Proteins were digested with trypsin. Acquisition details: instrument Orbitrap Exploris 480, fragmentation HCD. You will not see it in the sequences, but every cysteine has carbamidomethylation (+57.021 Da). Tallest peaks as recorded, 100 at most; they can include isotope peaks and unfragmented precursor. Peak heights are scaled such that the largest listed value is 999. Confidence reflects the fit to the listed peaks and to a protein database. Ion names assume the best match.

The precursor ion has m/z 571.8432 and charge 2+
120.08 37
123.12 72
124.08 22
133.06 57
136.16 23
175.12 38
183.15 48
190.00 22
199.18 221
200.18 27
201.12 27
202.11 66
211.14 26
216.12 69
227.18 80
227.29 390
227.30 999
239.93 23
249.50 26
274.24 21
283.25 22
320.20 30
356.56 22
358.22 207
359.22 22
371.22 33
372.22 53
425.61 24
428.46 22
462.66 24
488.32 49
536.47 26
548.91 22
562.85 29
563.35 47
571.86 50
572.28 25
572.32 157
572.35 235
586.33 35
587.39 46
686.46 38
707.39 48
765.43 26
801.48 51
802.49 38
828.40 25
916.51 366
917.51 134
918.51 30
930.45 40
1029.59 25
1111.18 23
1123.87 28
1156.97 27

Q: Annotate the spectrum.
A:
* 175.12 = y1+ +R
* 488.32 = y4+ +SLI
* 587.39 = y5+ +V
* 686.46 = y6+ +V
* 801.48 = y7+ +D
* 916.51 = y8+ +D
* 1029.59 = y9+ +I
* 227.18 = b2+ +LI
* 199.18 = a2+
* 200.18 = a2+ 13C
* 802.49 = y7+ 13C
* 917.51 = y8+ 13C
* 918.51 = y8+ 13C2

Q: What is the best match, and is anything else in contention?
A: LIDDVVSLIR
Chance of being right: 0.99

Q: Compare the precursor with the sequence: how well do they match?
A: Calc. m/z 571.8426, error +1.0 ppm.

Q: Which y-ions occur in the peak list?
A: y1, y4, y5, y6, y7, y8 and y9.

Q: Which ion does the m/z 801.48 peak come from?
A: The identity of the m/z 801.48 peak is y7+: the last 7 residues (DVVSLIR), charge 1+.

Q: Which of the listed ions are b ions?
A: b2.